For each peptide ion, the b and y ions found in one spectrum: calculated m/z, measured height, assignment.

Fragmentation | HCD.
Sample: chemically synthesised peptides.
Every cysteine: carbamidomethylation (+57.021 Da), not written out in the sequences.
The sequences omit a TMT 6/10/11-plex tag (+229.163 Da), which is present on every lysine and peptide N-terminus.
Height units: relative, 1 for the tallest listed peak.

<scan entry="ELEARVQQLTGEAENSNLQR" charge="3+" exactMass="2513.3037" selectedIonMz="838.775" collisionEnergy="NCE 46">
<mz>1296.747 1218.571 1117.523 1060.502 949.495 931.459 927.546 892.473 860.422 828.478 827.952 792.433 731.379 727.912 699.401 672.377 648.877 617.337 601.339 592.335 530.305 528.306 472.297 416.262 414.742 359.213 303.178 175.119</mz>
<rel_int>0.050 0.160 0.140 0.070 0.050 0.230 0.050 0.100 0.090 0.160 0.090 0.510 0.280 0.230 0.100 0.360 0.120 0.140 0.970 0.240 0.070 0.070 0.490 0.130 0.170 0.740 0.210 1.000</rel_int>
<ion>"b9" "y11" "y10" "y9" "b15^2" "y8" "b6" "b14^2" "y7" "b5" "b13^2" "b12^2" "y6" "b11^2" "b10^2" "b4" "b9^2" "y5" "b3" "b8^2" "y4" "b7^2" "b2" "y3" "b5^2" "b1" "y2" "y1"</ion>
</scan>

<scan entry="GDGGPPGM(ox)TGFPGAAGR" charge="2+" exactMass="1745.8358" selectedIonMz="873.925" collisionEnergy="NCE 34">
<mz>1345.632 1219.562 833.426 767.389 732.379 675.357 616.298 613.314 528.289 516.262 459.240 431.236 402.219 303.178 287.192 232.140 175.119</mz>
<rel_int>0.095 0.095 0.428 0.095 0.333 0.095 0.095 0.190 0.476 0.524 0.190 0.048 1.000 0.048 0.095 0.048 0.143</rel_int>
<ion>"y15" "b11" "y9" "b7" "y8" "y7" "y13^2" "b5" "y6" "b4" "b3" "y5" "b2" "y3" "b1" "y2" "y1"</ion>
</scan>

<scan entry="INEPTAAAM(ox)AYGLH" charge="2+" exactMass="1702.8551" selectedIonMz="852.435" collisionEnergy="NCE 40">
<mz>1144.587 997.552 926.514 855.477 784.440 683.393 586.340 560.283 489.246 457.297 343.254 326.182 269.161 156.077</mz>
<rel_int>0.010 0.130 0.170 0.190 0.120 0.030 0.330 0.020 0.050 0.160 0.170 0.110 0.100 1.000</rel_int>
<ion>"b9" "b8" "b7" "b6" "b5" "b4" "b3" "y5" "y4" "b2" "b1" "y3" "y2" "y1"</ion>
</scan>

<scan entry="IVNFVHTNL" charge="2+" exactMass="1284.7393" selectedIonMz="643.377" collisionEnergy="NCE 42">
<mz>802.502 703.434 577.830 556.366 520.808 484.251 470.284 442.323 343.254 246.145</mz>
<rel_int>0.530 1.000 0.030 0.960 0.030 0.050 0.050 0.210 0.270 0.020</rel_int>
<ion>"b5" "b4" "b8^2" "b3" "b7^2" "y4" "b6^2" "b2" "b1" "y2"</ion>
</scan>